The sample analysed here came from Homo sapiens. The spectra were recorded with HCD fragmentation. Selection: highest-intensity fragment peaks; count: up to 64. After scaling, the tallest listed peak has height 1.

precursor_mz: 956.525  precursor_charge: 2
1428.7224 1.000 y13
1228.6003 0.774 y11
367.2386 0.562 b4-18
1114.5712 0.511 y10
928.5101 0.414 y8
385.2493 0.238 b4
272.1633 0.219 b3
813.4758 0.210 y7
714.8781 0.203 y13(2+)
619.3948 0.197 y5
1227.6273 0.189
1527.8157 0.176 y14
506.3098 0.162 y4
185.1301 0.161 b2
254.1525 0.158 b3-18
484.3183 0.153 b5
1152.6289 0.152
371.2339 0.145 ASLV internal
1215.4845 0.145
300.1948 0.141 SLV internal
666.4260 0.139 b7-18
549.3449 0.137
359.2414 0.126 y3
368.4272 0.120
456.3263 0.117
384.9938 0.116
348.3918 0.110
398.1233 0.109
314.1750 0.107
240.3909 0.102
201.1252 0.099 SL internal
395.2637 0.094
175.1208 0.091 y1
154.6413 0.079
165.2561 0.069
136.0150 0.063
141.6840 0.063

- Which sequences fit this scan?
  LASLVSINADN[Deamidated]GHLFALR
Probability correct: 99%

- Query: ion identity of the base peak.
  Assignment for m/z 1428.7224: y13, i.e. the last 13 residues (SINADNGHLFALR), charge 1+.